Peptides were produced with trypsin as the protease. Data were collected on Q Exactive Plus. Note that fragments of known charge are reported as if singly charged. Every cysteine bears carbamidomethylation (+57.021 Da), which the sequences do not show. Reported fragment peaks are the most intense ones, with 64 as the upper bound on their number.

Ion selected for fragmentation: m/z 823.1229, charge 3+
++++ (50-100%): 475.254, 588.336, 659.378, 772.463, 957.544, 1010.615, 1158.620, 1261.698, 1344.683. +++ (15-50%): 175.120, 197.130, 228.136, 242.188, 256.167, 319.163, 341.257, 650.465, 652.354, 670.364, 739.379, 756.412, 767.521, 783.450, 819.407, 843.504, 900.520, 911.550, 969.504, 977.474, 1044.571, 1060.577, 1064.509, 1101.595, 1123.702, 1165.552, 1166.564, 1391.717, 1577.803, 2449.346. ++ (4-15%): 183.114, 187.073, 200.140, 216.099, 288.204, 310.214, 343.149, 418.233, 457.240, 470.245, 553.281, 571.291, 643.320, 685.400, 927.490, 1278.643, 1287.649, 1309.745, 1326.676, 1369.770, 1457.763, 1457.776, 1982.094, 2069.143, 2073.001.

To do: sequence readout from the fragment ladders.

The 3+ precursor at m/z 823.1229 corresponds to a neutral mass of 2466.347 Da.

The y ions, taken from the C-terminus, build up from water plus a proton (19.018):
y? 319.163: +300.145 = a gap, left open
y? 418.233: +99.070 = V
y? 475.254: +57.021 = G
y? 588.336: +113.082 = L/I
y? 659.378: +71.042 = A
y? 772.463: +113.085 = L/I
y? 843.504: +71.041 = A
y? 900.520: +57.016 = G
y? 957.544: +57.024 = G
y? 1044.571: +87.027 = S
y? 1101.595: +57.024 = G
y? 1158.620: +57.025 = G
y? 1287.649: +129.029 = E
y? 1344.683: +57.034 = G
y? 1457.763: +113.080 = L/I
MH+ minus the last y ion: 1009.59 = a gap, left open

b ions read from the N-terminal end; the starting point is a proton (1.007):
b2 242.188: +241.181 = possibly K + L/I
b3 341.257: +99.069 = V
b? 650.465: +309.208 = a gap, left open
b? 911.550: +261.085 = possibly C(+57.02) + T, or M(+15.99) + N
b? 1010.615: +99.065 = V
b? 1123.702: +113.087 = L/I

Reading, N- to C-terminus: <gap 241.181>V<gap 309.208><gap 261.085>VLGEGGSGGALALGV<gap 300.145> (unresolved stretches are given as masses). Read L as L or I.

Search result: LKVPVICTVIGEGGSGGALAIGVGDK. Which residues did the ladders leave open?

241.181 = LK (calculated 241.179)
309.208 = PVI (calculated 309.205)
261.085 = C(cam)T (calculated 261.078)
300.145 = GDK (calculated 300.143)
Whole peptide: calculated 2466.352 Da, measured 2466.347.

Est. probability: 0.99
Peak labels: int. GE = 187.073, int. VP = 197.130, b2 = 242.188, int. ALA = 256.167, int. PVI = 310.214, y3 = 319.163, b3 = 341.257, y4 = 418.233, y5-H2O = 457.240, int. PVIC = 470.245, y5 = 475.254, int. PVICT = 571.291, y6 = 588.336, b6 = 650.465, y7 = 659.378, int. PVICTV = 670.364, y8 = 772.463, y9 = 843.504, y10 = 900.520, b8 = 911.550, y11 = 957.544, b9 = 1010.615, y12 = 1044.571, y13 = 1101.595, b10 = 1123.702, y14 = 1158.620, y15 = 1287.649, b12 = 1309.745, y16-H2O = 1326.676, y16 = 1344.683, y17 = 1457.763